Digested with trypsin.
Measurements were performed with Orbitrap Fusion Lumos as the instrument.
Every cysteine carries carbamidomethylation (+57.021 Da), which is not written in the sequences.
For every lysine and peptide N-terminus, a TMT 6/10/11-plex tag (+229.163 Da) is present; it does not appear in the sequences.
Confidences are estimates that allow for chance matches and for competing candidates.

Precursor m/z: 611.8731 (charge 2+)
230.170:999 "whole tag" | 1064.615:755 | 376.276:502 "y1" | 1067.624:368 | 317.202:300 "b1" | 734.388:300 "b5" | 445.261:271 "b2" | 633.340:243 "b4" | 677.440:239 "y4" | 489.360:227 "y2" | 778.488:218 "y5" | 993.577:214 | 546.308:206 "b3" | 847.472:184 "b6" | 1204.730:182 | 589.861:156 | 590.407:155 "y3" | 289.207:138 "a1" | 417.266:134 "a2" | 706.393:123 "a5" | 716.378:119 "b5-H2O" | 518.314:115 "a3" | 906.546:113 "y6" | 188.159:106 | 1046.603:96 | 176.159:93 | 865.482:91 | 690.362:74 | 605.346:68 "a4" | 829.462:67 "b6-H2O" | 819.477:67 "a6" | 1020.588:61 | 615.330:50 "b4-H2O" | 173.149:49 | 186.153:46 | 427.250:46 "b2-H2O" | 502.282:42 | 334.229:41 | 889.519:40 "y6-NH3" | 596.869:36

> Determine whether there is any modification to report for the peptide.
Nope.

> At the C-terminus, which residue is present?
K = lysine.

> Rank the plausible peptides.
{"SQTSTLK": "99%"}

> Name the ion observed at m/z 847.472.
The identity of the m/z 847.472 peak is b6: the first 6 residues (SQTSTL), charge 1+.

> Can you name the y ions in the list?
y1, y2, y3, y4, y5 and y6.